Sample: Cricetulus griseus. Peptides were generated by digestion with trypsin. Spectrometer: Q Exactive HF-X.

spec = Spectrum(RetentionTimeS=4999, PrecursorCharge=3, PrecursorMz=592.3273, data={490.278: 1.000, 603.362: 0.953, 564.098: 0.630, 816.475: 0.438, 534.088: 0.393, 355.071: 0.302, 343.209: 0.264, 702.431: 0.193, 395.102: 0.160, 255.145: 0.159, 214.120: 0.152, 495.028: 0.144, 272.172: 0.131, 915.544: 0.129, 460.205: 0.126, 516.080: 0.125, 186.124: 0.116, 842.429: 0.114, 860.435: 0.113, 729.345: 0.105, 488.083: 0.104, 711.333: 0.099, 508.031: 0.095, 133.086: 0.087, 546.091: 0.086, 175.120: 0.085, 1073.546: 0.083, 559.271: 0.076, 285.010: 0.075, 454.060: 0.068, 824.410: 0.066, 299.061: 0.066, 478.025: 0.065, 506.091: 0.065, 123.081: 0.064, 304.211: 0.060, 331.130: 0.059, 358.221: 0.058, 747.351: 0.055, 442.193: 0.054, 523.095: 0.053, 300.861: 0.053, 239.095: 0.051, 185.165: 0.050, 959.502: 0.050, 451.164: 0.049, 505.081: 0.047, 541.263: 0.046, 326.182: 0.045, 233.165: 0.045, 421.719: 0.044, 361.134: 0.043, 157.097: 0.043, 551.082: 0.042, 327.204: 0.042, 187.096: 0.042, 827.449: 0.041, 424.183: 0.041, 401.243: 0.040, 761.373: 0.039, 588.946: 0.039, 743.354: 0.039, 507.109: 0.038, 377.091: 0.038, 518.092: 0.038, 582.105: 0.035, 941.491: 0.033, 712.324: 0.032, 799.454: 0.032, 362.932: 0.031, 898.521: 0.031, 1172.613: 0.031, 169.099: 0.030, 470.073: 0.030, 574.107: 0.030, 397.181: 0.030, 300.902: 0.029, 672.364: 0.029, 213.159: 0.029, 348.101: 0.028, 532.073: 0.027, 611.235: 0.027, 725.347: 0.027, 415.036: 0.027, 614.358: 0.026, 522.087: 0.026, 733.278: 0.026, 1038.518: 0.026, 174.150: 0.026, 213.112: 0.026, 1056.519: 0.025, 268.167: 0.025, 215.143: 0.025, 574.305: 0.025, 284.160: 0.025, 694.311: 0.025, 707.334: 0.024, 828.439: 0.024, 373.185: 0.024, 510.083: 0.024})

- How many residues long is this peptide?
  17 amino acid residues.

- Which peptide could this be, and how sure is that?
  VGSTN[Deamidated]VSTLVNVLFAPR (confidence 0.98)

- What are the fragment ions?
  175.120 y1, 272.172 y2, 343.209 y3, 490.278 y4, 603.362 y5, 702.431 y6, 816.475 y7, 915.544 y8, 157.097 b2, 460.205 b5, 559.271 b6, 747.351 b8, 860.435 b9, 959.502 b10, 1073.546 b11, 1172.613 b12, 255.145 y2-NH3, 326.182 y3-NH3, 799.454 y7-NH3, 898.521 y8-NH3, 442.193 b5-H2O, 541.263 b6-H2O, 729.345 b8-H2O, 842.429 b9-H2O, 941.491 b10-H2O, 1056.519 b11-NH3, 169.099 AP internal, 185.165 LV-CO internal, 186.124 VN-CO internal, 213.159 LV internal, 214.120 VN internal, 327.204 LVN internal, 361.134 GSTN[Deamidated] internal

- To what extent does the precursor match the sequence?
  Since the calculated m/z is 592.3281, the error works out to -1.4 ppm.

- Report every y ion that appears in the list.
  y1, y2, y3, y4, y5, y6, y7 and y8.

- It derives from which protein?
  Kin of IRRE-like protein 1 (Kirrel1, A0A9J7F5C7), residues 325 to 341 (other genes whose proteins hold it: 1).

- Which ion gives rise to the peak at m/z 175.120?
  Peak m/z 175.120 -> y1: the last residue (R), charge 1+.